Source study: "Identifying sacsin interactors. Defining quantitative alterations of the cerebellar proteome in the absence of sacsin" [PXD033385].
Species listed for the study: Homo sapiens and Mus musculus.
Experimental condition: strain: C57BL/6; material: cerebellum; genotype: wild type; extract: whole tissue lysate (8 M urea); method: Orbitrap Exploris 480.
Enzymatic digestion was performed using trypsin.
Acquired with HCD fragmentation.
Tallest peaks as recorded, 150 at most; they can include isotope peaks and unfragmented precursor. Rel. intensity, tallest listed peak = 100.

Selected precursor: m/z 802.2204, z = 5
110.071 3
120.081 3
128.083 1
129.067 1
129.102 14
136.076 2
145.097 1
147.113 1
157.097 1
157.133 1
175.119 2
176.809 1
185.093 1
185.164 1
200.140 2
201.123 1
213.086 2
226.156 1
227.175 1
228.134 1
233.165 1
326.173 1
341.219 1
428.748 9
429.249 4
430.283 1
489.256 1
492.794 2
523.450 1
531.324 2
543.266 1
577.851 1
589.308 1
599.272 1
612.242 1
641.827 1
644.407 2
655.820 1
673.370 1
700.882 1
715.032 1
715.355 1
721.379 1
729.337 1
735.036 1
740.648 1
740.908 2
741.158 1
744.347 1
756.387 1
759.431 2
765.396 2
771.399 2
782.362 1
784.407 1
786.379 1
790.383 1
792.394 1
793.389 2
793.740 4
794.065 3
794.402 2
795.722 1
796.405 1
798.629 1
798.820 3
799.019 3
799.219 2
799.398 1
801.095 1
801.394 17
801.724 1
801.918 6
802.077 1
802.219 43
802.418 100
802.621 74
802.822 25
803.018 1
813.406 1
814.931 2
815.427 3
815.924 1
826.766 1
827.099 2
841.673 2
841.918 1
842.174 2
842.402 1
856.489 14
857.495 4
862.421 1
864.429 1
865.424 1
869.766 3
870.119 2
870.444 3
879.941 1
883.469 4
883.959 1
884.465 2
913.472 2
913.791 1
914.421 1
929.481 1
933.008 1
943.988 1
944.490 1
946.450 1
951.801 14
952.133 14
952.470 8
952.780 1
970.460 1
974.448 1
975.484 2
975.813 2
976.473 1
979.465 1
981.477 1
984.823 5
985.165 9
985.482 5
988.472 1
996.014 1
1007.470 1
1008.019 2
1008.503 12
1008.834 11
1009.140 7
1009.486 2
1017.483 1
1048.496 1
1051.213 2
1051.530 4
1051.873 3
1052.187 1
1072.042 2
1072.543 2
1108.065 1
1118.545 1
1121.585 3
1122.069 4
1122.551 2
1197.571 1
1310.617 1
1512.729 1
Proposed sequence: IYEEEVRELREQLAQQQVHVEMDVAKPDLTAALR (prob. 0.99)
Modified residues: none; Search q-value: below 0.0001; Species: Mus musculus; Order not fixed by the main ion series: I1-E8, L9-A14, A31-L33
Assignments: y(1) +R = 175.119; y(4) +AAL = 430.283; y(5) +T = 531.324; y(6) +L = 644.407; y(7) +D = 759.431; y(8) +P = 856.489; y(8)++ = 428.748; y(9)++ +K = 492.794; y(11)++ +VA = 577.851; y(13)++ +MD = 700.882; y(14)++ +E = 765.396; y(15)++ +V = 814.931; y(16)++ +H = 883.469; y(16)+++ = 589.308; y(17)++ +V = 933.008; b(8) = 1048.496; b(14)++ = 879.941; b(15)++ +Q = 943.988; b(16)++ +Q = 1008.019; b(17)++ +Q = 1072.042; b(17)+++ = 715.032; b(18)++ +V = 1121.585; b(19)+++ +H = 793.740; b(20)+++ +V = 826.766; b(21)+++ +E = 869.766; b(22)+++ +M = 913.472; b(23)+++ +D = 951.801; b(24)+++ +V = 984.823; b(25)+++ +A = 1008.503; b(26)+++ +K = 1051.213; y(14)-H2O++ = 756.387; b(11)-NH3++ = 715.355; p-H2O^5 = 798.629; p-NH3^5 = 798.820; p^5 = 802.219; PD-CO internal = 185.093; AK internal = 200.140; PD internal = 213.086; KP internal = 226.156; QV internal = 228.134; PDL internal = 326.173; Imm-H = 110.071; Imm-Y = 136.076; y(8)++ isotope = 429.249; p-NH3^5 isotope = 799.019; p-NH3^5 2nd isotope = 799.219; p^5 isotope = 802.418; p^5 2nd isotope = 802.621; p^5 3rd isotope = 802.822; y(15)++ isotope = 815.427; y(15)++ 2nd isotope = 815.924; b(20)+++ isotope = 827.099; y(8) isotope = 857.495; b(15)++ isotope = 944.490; b(23)+++ isotope = 952.133; b(23)+++ 2nd isotope = 952.470; b(24)+++ isotope = 985.165; b(25)+++ isotope = 1008.834; b(17)++ isotope = 1072.543